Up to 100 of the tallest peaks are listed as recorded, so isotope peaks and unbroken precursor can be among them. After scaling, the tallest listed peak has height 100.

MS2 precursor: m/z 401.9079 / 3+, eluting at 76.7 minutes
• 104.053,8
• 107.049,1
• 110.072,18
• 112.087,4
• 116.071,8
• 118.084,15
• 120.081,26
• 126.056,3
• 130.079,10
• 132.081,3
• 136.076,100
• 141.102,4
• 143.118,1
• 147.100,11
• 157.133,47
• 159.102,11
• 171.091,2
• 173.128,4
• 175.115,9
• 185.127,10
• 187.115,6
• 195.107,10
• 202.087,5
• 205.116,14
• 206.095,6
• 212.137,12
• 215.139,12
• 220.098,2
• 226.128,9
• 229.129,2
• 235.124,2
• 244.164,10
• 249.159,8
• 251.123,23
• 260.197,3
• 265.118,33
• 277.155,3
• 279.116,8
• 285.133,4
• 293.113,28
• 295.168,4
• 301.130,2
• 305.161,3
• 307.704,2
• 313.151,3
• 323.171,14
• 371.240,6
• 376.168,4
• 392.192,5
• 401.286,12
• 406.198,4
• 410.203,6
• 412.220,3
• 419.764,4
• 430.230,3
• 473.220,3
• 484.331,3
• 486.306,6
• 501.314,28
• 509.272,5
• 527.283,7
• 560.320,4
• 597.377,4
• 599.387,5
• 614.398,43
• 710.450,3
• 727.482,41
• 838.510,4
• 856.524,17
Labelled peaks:
244.16,y(2)
501.31,y(4)
614.40,y(5)
307.70,y(5) 2+
727.48,y(6)
856.52,y(7)
185.13,b(2)
597.38,y(5)-NH3
710.45,y(6)-NH3
838.51,y(7)-H2O
419.76,y(7)-H2O 2+
157.13,a(2)
215.14,internal LT
249.16,internal LY-CO
265.12,internal YE-CO
277.16,internal LY
293.11,internal YE
371.24,internal LTR
406.20,internal LYE
112.09,immonium R-NH3
136.08,immonium Y
Rank 1: ALYEILTRPK
ID confidence: confident
Modified residues: none | Calculated monoisotopic mass: 1202.7023 Da | Mass error: -0.4 ppm | Explained intensity: 55% | Bond coverage: 6 of 9 | Protein: ATP-dependent protease ATPase subunit HslU (hslU, A8FL80) | Residues: 335-344 | Protein's organism: Campylobacter jejuni | Observed mass: 1202.702 Da | Stretches of unproven order: A1-L2, T7-R8, P9-K10

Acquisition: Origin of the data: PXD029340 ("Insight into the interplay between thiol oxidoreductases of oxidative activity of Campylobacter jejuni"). The sample was taken from Campylobacter jejuni subsp. jejuni 81116. Sample conditions: strain: 81116; genome: CP000814; material: cells; extract: periplasmic proteins (osmotic shock, TCA precipitation); medium: BHI with 5% fetal bovine serum; time: 16-18 h; setting: microaerobic, 37 °C. The peptides result from digestion with trypsin. Spectra were acquired on Q Exactive.